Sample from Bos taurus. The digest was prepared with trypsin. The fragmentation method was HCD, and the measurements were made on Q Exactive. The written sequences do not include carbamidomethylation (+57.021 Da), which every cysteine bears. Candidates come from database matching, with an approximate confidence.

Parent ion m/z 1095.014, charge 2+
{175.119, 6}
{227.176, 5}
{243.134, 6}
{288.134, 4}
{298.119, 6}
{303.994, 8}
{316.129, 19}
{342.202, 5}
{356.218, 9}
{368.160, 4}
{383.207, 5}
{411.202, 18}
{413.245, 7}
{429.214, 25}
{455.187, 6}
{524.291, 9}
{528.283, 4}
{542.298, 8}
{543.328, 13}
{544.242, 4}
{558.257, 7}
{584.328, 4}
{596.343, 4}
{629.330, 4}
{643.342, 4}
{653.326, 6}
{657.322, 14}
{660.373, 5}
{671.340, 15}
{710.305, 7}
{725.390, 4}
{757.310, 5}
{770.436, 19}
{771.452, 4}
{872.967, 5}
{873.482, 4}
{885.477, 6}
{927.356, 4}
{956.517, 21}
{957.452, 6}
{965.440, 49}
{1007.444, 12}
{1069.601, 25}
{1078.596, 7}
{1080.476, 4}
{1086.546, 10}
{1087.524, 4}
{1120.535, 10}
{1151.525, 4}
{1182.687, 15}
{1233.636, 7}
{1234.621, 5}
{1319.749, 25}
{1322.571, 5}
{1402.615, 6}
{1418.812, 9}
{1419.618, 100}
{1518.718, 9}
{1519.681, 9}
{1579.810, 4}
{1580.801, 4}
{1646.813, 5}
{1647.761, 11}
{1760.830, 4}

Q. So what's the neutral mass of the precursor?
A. 2188.013 Da, calculated as (m/z − 1.00728) × 2.

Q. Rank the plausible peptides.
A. EWLIEVPGNADPMEDQFAK
Posterior probability: 99%

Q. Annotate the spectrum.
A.
LI internal 227.176
IE internal 243.134
a2 288.134
b2-H2O 298.119
b2 316.129
IEV internal 342.202
LIE internal 356.218
b3-H2O 411.202
b3 429.214
PGNAD internal 455.187
b4-H2O 524.291
b4 542.298
a5 643.342
b5-H2O 653.326
b5 671.340
y13++ 710.305
y8 965.440
y9 1080.476
y10 1151.525
y12 1322.571
y13-NH3 1402.615
y13 1419.618
y14 1518.718
y15 1647.761
y16 1760.830

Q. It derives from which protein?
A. Ribosome biogenesis regulatory protein homolog (RRS1, Q2KIH4), residues 155 to 173.

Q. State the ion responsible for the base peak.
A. m/z 1419.618 corresponds to y13, i.e. the last 13 residues (PGNADPMEDQFAK), charge 1+.

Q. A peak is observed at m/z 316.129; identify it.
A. The signal at m/z 316.129 corresponds to b2, namely the first 2 residues (EW), charge 1+.